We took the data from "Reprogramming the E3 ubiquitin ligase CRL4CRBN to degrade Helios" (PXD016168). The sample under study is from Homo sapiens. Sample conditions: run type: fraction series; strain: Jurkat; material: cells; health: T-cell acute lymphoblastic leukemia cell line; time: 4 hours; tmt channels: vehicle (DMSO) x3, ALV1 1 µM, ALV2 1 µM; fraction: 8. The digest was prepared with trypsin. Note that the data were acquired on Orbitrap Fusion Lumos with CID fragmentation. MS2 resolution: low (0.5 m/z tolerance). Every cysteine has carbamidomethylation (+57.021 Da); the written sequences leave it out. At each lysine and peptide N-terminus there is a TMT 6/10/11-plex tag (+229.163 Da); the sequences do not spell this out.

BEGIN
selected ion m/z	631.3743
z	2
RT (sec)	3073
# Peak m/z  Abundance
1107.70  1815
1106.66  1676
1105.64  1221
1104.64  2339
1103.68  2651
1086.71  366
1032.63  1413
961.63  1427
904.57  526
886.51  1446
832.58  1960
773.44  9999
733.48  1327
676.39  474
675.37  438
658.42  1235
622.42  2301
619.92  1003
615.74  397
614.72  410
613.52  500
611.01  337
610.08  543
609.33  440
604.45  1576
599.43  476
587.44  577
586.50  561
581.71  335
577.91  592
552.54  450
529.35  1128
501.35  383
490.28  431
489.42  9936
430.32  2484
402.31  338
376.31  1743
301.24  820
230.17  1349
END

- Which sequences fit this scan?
  1. AEVEDLK	99%

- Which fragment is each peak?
  773.44,b5
489.42,y2
430.32,b2
622.42,parent-H2O++
832.58,y5
376.31,y1
604.45,y3
886.51,b6
961.63,y6
733.48,y4
658.42,b4
529.35,b3
301.24,b1
587.44,y3-NH3
586.50,y3-H2O
490.28,y2 13C
501.35,a3
402.31,a2